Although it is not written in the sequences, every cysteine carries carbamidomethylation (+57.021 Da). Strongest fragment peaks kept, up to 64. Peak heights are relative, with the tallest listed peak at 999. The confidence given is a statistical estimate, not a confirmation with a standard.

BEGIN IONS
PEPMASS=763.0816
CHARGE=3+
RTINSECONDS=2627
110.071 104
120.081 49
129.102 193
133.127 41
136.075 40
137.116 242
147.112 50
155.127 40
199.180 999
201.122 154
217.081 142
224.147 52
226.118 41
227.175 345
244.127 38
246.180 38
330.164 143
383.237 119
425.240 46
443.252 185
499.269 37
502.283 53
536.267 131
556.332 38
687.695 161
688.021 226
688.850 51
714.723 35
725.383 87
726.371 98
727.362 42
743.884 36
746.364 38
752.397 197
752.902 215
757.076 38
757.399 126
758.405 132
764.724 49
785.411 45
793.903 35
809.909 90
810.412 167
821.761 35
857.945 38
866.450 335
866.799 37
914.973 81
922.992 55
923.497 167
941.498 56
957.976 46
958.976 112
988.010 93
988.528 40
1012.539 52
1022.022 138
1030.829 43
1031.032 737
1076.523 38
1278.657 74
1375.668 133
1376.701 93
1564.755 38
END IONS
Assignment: LISEILDKPHEASKLDDHVK 99%
Molecular formula: C101H167N27O33; Bond coverage: 12 of 19; From protein: DENN domain-containing protein 3 (DENND3, A2RUS2); Protein's organism: Homo sapiens; Measured neutral mass: 2286.223 Da; Residues whose order the peaks leave open: S3-E4, K8-E11, S13-K14, L15-D17
Explained peaks:
199.180: a2
1031.032: y18(2+)
227.175: b2
866.450: y15(2+)
752.902: y13(2+) M+1
752.397: y13(2+)
129.102: y1-H2O
443.252: b4
810.412: y14(2+) M+1
923.497: y8-H2O
201.122: int IS
330.164: int ISE
217.081: int SE
1022.022: y18-H2O(2+)
757.399: parent-NH3(3+)
383.237: y3
110.071: imm. H
726.371: y6
809.909: y14(2+)
725.383: y19(3+)
941.498: y8
922.992: y16(2+)
1012.539: y9
147.112: y1
425.240: b4-H2O
246.180: y2
857.945: y15-NH3(2+)
244.127: int DK
556.332: b5
757.076: parent-H2O(3+)
743.884: y13-NH3(2+)

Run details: The sample was prepared from Homo sapiens. Sample conditions: extract: whole proteome; method: triplex SILAC (light/medium/heavy), basic reversed-phase fractionation, Q Exactive; silac mix: light lenalidomide 1 uM, medium lenalidomide 10 uM, heavy DMSO; fraction: 09. Proteolytic enzyme: trypsin. The fragments were produced by HCD.